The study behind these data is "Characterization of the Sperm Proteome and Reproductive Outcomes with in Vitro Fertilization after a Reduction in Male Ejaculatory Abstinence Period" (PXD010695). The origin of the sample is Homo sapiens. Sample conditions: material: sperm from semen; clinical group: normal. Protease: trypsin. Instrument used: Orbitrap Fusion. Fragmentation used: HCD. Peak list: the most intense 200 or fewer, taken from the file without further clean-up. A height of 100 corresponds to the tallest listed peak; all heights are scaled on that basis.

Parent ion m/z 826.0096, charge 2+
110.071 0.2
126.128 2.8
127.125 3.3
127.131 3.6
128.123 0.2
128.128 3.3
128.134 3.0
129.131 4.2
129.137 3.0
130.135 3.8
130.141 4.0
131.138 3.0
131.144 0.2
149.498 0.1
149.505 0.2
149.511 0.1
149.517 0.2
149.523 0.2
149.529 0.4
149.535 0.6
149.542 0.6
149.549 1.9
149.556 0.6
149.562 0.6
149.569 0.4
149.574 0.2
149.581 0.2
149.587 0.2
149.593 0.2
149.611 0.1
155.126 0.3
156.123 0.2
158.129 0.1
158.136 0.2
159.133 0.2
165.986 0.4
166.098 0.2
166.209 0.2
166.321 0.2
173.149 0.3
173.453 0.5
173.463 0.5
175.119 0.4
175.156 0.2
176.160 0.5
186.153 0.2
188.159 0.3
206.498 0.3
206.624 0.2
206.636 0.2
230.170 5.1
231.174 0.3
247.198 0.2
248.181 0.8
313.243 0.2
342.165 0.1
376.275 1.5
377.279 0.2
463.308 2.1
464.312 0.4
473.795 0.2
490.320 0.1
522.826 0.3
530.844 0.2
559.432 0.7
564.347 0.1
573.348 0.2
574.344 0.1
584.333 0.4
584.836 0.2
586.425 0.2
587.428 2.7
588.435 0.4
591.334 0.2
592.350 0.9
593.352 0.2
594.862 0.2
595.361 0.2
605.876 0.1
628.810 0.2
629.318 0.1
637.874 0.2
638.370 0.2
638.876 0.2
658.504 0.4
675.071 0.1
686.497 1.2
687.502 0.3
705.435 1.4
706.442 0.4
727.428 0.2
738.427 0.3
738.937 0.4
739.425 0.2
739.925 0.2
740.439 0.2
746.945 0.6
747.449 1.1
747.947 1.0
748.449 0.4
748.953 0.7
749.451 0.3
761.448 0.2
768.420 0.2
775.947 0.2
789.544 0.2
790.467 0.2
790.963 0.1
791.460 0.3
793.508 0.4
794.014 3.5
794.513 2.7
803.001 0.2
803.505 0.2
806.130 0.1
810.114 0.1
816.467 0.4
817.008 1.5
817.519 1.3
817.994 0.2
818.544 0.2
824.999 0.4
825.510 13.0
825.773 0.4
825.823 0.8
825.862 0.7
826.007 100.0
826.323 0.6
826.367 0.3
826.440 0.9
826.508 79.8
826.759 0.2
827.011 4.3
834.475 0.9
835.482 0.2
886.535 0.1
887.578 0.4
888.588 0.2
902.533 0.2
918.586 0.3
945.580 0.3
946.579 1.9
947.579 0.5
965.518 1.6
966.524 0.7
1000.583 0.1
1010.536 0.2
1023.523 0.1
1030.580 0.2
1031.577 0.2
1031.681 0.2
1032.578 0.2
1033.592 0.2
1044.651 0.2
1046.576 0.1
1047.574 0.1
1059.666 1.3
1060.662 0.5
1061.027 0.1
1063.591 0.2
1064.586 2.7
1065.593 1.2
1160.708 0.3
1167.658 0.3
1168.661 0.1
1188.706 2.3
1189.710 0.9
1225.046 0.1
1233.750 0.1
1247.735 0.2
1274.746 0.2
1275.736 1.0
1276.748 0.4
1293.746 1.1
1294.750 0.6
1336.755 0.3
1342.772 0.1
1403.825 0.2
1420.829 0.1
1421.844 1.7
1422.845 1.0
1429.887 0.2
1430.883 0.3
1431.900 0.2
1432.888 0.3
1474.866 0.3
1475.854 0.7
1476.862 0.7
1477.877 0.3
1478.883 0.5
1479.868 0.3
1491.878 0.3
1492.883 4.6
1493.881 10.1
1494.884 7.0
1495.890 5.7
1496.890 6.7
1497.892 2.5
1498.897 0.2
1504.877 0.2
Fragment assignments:
376.275  y1+
463.308  y2+
592.350  y3+
705.435  y4+
834.475  y5+
965.518  y6+
1064.586  y7+
587.428  b1+
686.497  b2+
946.579  b4+
473.795  b4++
1059.666  b5+
1188.706  b6+
594.862  b6++
1275.736  b7+
574.344  y3-H2O+
816.467  y5-H2O+
1046.576  y7-H2O+
559.432  a1+
658.504  a2+
789.544  a3+
918.586  a4+
1160.708  a6+
1247.735  a7+
817.008  p-H2O++
826.007  p++
230.170  intact tag
126.128  reporter ion
127.125  reporter ion
127.131  reporter ion
128.123  reporter ion
128.128  reporter ion
128.134  reporter ion
129.131  reporter ion
129.137  reporter ion
130.135  reporter ion
130.141  reporter ion
131.138  reporter ion
131.144  reporter ion
231.174  intact tag isotope
377.279  y1+ isotope
464.312  y2+ isotope
588.435  b1+ isotope
593.352  y3+ isotope
595.361  b6++ isotope
687.502  b2+ isotope
706.442  y4+ isotope
835.482  y5+ isotope
947.579  b4+ isotope
966.524  y6+ isotope
1047.574  y7-H2O+ isotope
1060.662  b5+ isotope
1065.593  y7+ isotope
1189.710  b6+ isotope
1276.748  b7+ isotope
Likeliest peptide: [TMT6plex]-K[TMT6plex]VMELESK[TMT6plex]
Match confidence: near certain, 99%
PTMs: a TMT 6/10/11-plex tag on the N-terminus, a TMT 6/10/11-plex tag on K1 and a TMT 6/10/11-plex tag on K8; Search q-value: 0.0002; Observed mass: 1650.005 Da; Order not shown by the fragments: none